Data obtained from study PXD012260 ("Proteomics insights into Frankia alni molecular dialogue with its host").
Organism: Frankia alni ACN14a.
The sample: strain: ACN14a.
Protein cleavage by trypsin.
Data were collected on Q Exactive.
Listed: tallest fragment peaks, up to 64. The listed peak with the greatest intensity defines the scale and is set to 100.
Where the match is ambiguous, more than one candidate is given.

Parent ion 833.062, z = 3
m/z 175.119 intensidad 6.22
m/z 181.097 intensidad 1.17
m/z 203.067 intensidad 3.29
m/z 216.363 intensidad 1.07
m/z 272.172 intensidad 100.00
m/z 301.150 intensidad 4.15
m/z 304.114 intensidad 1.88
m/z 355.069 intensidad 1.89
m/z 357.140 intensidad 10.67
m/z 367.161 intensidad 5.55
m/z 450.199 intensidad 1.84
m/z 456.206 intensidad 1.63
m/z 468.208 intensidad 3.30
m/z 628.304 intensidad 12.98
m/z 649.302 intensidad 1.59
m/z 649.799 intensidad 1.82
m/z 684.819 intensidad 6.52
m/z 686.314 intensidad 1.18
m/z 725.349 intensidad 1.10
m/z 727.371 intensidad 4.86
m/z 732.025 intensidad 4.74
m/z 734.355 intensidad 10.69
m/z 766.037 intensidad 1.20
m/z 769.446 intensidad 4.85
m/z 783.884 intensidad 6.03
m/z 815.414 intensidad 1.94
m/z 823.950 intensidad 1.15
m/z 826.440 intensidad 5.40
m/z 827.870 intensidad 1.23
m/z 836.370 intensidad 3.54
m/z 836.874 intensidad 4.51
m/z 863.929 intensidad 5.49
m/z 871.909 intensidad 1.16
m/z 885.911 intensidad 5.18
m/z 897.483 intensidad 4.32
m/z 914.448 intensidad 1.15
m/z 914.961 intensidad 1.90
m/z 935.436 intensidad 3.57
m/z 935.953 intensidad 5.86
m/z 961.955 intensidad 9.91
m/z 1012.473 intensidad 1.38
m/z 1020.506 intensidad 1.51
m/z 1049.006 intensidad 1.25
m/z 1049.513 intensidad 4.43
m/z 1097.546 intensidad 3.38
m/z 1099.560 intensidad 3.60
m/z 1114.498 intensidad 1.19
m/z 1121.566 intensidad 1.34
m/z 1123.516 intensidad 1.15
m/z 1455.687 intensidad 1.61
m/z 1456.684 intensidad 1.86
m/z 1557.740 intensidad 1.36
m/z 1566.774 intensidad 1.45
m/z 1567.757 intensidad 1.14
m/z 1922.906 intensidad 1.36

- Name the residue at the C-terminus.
  It is arginine (R).

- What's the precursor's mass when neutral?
  2496.164 Da, found by subtracting 1.00728 from the m/z and multiplying the difference by 3.

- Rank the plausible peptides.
  SDTPGPDTPGHTAAASHAVVPGSDPR
Est. probability: 99%
Lower-ranked matches: none close

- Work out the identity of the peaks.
  175.119 -> y1, 203.067 -> b2, 272.172 -> y2, 301.150 -> int AAAS, 304.114 -> b3, 357.140 -> int PGSD, 367.161 -> int PGPD, 468.208 -> int PGPDT, 628.304 -> y6, 727.371 -> y7, 732.025 -> y23(3+), 815.414 -> y17(2+), 826.440 -> y8, 836.370 -> b18(2+), 836.874 -> b18(2+)+i, 863.929 -> y18(2+), 885.911 -> b19(2+), 897.483 -> y9, 914.448 -> y19(2+), 935.436 -> b20(2+), 1012.473 -> b22(2+), 1020.506 -> y21(2+), 1049.006 -> y22(2+), 1097.546 -> y23(2+), 1121.566 -> y11